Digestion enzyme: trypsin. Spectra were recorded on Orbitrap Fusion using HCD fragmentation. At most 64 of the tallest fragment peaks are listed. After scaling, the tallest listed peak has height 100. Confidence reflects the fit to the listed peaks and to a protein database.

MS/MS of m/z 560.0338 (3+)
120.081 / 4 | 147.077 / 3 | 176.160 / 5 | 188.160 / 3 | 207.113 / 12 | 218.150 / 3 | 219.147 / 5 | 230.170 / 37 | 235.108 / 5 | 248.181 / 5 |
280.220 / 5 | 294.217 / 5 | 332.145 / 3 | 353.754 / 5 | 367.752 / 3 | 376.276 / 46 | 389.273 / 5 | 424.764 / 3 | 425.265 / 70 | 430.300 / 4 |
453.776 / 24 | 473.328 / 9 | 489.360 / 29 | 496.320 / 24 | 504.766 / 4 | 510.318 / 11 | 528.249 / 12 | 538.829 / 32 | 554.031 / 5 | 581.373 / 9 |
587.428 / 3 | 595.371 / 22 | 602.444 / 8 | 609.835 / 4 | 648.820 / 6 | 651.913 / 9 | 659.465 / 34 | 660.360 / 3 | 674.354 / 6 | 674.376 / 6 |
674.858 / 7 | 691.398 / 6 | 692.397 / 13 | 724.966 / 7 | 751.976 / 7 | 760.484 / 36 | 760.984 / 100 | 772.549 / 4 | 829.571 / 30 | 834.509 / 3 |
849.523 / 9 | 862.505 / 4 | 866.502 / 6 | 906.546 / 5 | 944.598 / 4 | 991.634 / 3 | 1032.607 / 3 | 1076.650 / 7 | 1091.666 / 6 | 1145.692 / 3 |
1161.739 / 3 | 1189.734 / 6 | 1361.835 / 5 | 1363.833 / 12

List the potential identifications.
(tmt)-K(tmt)FDGIGLIK(tmt)
Assignment confidence: very strong, 99%

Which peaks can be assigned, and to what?
y1: 376.28
y2: 489.36
y3: 602.44
y4: 659.47
y5: 772.55
y6: 829.57
y7: 944.60
y8: 1091.67
b1: 587.43
b1(2+): 294.22
b2(2+): 367.75
b3: 849.52
b3(2+): 425.27
b4: 906.55
b4(2+): 453.78
b5(2+): 510.32
b6: 1076.65
b6(2+): 538.83
b7: 1189.73
b7(2+): 595.37
b8(2+): 651.91
a7: 1161.74
parent-H2O(3+): 554.03
Imm-F: 120.08
tag ion: 230.17